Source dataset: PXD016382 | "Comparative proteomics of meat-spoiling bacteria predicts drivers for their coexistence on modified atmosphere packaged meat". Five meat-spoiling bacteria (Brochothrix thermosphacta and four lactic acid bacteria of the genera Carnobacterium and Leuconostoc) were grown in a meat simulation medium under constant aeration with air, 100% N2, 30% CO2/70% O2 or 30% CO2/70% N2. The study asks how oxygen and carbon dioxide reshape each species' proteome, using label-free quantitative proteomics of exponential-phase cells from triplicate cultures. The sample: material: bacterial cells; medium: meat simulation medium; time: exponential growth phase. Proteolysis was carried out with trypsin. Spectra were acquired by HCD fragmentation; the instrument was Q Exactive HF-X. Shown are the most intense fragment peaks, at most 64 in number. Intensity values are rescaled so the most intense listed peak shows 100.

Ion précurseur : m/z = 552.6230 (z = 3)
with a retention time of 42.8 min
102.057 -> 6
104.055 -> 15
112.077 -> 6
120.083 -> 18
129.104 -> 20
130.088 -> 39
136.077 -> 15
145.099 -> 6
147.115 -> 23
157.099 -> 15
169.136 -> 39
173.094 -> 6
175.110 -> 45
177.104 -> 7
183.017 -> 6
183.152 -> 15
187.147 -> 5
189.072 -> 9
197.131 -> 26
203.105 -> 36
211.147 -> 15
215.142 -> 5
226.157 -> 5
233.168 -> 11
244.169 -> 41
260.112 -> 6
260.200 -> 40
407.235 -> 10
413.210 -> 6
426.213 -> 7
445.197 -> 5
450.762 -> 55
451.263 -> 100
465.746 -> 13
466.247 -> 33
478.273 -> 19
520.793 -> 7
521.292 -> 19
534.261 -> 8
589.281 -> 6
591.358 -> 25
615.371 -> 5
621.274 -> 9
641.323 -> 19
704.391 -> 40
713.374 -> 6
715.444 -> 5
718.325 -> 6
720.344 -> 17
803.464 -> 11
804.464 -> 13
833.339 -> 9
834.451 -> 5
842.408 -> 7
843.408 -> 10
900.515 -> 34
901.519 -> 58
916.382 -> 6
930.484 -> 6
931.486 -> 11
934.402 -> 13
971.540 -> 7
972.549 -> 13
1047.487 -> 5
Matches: {"ETGRYEDTLIAYPK": "high"}
PTMs: none
Elemental formula: C74H114N18O25
Monoisotopic mass: 1654.8203 Da
Explained intensity: 25%
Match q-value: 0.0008
From protein: DUF3013 family protein (RAK27_05055, A0AAW9K0F6)
Observed mass: 1654.847 Da
Residues the ladder does not order: E1-L9
Matched peaks: [(102.057, "a1"), (129.104, "y1-H2O"), (130.088, "y1-NH3"), (136.077, "Y immonium"), (147.115, "y1"), (203.105, "a2"), (226.157, "y2-H2O"), (244.169, "y2"), (407.235, "y3"), (426.213, "b4-H2O"), (478.273, "y4"), (589.281, "b5-H2O"), (591.358, "y5"), (718.325, "b6-H2O"), (934.402, "b8-H2O"), (1047.487, "b9-H2O")]